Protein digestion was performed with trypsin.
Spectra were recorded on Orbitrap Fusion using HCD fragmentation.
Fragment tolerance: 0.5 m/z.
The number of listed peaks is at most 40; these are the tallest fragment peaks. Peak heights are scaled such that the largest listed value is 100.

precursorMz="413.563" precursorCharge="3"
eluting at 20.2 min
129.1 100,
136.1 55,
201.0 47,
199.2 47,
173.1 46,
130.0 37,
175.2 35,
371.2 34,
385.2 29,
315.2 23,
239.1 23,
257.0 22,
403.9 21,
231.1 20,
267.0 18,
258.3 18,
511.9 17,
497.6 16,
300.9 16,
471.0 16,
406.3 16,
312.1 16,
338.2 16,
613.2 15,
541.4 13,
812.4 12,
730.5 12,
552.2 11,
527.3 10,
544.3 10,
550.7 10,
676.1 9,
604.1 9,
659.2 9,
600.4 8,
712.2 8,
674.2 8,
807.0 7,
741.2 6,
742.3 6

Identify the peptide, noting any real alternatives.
{"LLAEAENIKHT": "firm"}

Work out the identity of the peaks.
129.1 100 y2^2,
136.1 55 ?,
201.0 47 ?,
199.2 47 a2,
173.1 46 ?,
130.0 37 ?,
175.2 35 ?,
371.2 34 y6^2 or b7^2,
385.2 29 y3,
315.2 23 ?,
239.1 23 y2-H2O,
257.0 22 y2,
403.9 21 ?,
231.1 20 ?,
267.0 18 ?,
258.3 18 ?,
511.9 17 ?,
497.6 16 ?,
300.9 16 ?,
471.0 16 ?,
406.3 16 ?,
312.1 16 ?,
338.2 16 ?,
613.2 15 ?,
541.4 13 ?,
812.4 12 y7,
730.5 12 ?,
552.2 11 ?,
527.3 10 ?,
544.3 10 ?,
550.7 10 ?,
676.1 9 ?,
604.1 9 ?,
659.2 9 ?,
600.4 8 ?,
712.2 8 ?,
674.2 8 ?,
807.0 7 ?,
741.2 6 ?,
742.3 6 ?

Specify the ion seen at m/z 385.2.
m/z 385.2 is identified as y3, representing the last 3 residues (KHT), charge 1+.

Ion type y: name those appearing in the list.
y2, y3 and y7.

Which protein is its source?
Protein PET100 homolog, mitochondrial (pet100.L, A0A1L8H2E1), residues 68 to 78.

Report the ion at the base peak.
The m/z 129.1 peak is y2^2, meaning the last 2 residues (HT), charge 2+.